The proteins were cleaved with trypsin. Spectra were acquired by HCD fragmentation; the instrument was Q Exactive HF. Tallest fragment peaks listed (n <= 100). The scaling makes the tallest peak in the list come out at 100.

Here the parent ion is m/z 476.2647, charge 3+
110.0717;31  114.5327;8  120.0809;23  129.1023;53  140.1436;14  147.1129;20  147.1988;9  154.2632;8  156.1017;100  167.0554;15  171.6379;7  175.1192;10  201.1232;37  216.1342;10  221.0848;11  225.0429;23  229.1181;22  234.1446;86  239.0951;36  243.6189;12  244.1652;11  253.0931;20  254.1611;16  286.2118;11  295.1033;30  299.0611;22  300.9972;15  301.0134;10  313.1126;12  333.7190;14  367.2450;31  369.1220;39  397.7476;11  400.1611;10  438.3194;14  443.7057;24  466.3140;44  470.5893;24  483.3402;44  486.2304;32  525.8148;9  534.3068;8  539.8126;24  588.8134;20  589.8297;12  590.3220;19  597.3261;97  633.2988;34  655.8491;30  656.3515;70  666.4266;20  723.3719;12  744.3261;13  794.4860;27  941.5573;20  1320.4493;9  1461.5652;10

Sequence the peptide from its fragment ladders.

Converting the precursor at m/z 476.2647 (3+) to neutral mass gives 1425.772 Da.

The y-ion series, read from the C-terminus, with a start of 19.018 (water plus a proton):
y1 147.1129: +128.0951 = K
y2 234.1446: +87.0317 = S
y4 486.2304: +252.0858 = perhaps D + H (order unknown)
y5 633.2988: +147.0684 = F
Interval from the last y ion to the full peptide (MH+): 793.48 = a gap, left open

b series (read from the N-terminus; start 1.007, a proton):
b2 254.1611: +253.1538 = perhaps P + R (order unknown)
b3 367.2450: +113.0839 = L/I
b4 466.3140: +99.0690 = V
b? 666.4266: +200.1126 = perhaps L/I + S, or T + V (order unknown)
b? 794.4860: +128.0594 = Q
b? 941.5573: +147.0713 = F

Result: <253.1538>LV<200.1126>QF<252.0858>SK, incomplete where a mass is shown. L stands for leucine or isoleucine, which have the same mass.

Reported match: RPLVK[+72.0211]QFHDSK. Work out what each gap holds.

253.1538: RP, 253.154 by calculation
200.1126: K[+72.0211], 200.116 by calculation
252.0858: HD, 252.086 by calculation
The whole peptide comes to 1425.773 Da, against 1425.772 measured.

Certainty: 90%
Labelled peaks: {"597.3261": "b9++", "234.1446": "y2+", "129.1023": "y1-H2O+", "466.3140": "b4+", "633.2988": "y5+", "486.2304": "y4+", "110.0717": "immonium H", "367.2450": "b3+", "794.4860": "b6+", "539.8126": "b8++", "470.5893": "p-NH3+++", "120.0809": "immonium F", "666.4266": "b5+", "253.0931": "HD internal", "147.1129": "y1+", "941.5573": "b7+", "588.8134": "b9-NH3++", "254.1611": "b2+", "333.7190": "b5++", "438.3194": "a4+", "744.3261": "y6-NH3+", "243.6189": "y4++", "397.7476": "b6++", "216.1342": "y2-H2O+", "400.1611": "FHD internal", "175.1192": "b3-H2O++"}